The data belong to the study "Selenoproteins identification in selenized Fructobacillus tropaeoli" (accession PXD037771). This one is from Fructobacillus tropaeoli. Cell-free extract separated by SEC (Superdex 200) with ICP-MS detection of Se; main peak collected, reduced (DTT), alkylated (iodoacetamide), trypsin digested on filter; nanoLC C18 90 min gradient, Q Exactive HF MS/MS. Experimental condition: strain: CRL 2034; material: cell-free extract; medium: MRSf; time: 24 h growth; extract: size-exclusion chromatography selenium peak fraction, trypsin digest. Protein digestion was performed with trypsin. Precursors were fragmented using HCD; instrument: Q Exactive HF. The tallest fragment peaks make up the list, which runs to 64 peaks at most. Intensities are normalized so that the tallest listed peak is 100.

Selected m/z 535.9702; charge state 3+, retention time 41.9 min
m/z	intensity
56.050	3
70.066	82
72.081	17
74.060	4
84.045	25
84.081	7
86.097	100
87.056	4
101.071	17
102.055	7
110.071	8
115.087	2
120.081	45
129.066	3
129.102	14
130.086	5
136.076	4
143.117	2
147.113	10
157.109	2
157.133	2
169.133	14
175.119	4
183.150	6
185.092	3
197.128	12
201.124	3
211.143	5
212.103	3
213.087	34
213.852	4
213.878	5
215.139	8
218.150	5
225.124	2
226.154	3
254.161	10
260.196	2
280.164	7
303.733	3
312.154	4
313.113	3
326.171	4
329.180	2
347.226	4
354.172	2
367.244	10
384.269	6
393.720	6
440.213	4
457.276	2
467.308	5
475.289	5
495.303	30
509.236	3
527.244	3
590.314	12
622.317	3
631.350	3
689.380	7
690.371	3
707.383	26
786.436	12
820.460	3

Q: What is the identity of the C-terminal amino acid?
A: K, lysine.

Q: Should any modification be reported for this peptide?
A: No modification to report.

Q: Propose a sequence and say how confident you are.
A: {"RPLQPDLPVDQSIK": "99%"}

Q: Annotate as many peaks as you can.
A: 86.097 imm. L/I, 70.066 imm. P, 213.087 int PD, 495.303 b4, 707.383 b6, 84.045 imm. Q-NH3, 101.071 imm. Q, 72.081 imm. V, 129.102 y1-H2O, 169.133 int PV-CO, 590.314 y5, 197.128 int PV, 786.436 y7, 254.161 b2, 367.244 b3, 147.113 y1, 84.081 imm. K-NH3, 689.380 y6, 393.720 y7 2+, 183.150 int PL-CO, 130.086 y1-NH3, 475.289 y4, 467.308 a4, 211.143 int PL, 312.154 int PVD, 440.213 int PVDQ, 326.171 int PDL, 74.060 y1 2+, 175.119 b3-H2O 2+, 347.226 y3, 527.244 int PVDQS, 820.460 b7, 185.092 int PD-CO, 201.124 int SI, 260.196 y2, 329.180 int QSI, 457.276 y4-H2O